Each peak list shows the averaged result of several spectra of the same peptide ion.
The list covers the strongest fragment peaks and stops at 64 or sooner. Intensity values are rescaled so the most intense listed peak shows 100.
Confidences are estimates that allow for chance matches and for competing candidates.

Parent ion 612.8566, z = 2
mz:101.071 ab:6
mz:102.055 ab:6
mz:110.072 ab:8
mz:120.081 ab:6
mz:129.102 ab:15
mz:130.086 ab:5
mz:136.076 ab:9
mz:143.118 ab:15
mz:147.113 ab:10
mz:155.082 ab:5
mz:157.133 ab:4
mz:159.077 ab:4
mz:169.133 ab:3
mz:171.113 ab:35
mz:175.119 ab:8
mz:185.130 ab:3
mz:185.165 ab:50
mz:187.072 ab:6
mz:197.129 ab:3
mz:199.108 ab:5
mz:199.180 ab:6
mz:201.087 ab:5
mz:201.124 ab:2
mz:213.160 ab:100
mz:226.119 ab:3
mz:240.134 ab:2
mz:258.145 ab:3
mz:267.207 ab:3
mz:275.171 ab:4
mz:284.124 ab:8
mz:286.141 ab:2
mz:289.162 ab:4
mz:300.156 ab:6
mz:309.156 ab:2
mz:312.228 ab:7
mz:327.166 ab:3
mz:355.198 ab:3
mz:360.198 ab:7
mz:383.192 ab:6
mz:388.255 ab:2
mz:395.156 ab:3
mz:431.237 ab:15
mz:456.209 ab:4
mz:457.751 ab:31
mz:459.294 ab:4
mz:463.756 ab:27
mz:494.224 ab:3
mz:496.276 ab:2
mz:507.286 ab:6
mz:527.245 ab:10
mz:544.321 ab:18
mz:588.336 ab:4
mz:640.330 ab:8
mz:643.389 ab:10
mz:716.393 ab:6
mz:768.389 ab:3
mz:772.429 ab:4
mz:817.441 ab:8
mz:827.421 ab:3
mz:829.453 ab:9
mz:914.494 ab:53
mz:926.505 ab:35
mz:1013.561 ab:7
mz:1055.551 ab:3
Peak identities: 175.119 -> y1 | 289.162 -> y3 | 360.198 -> y4 | 431.237 -> y5 | 544.321 -> y6 | 643.389 -> y7 | 772.429 -> y8 | 829.453 -> y9 | 926.505 -> y10 | 463.756 -> y10++ | 171.113 -> b2 | 143.118 -> a2 | 284.124 -> internal PGE | 286.141 -> internal GEV | 383.192 -> internal PGEV | 496.276 -> internal PGEVL | 102.055 -> Imm-E
Likeliest peptide: VAKPGEVLAAGGR, very strong
PTMs: none
Theoretical neutral mass: 1223.6986 Da
Share of listed intensity explained: 32%
Bond coverage: 10 of 12
Residues the ladder does not order: V1-A2

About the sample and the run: Sample species: Escherichia coli. Fragmentation: HCD.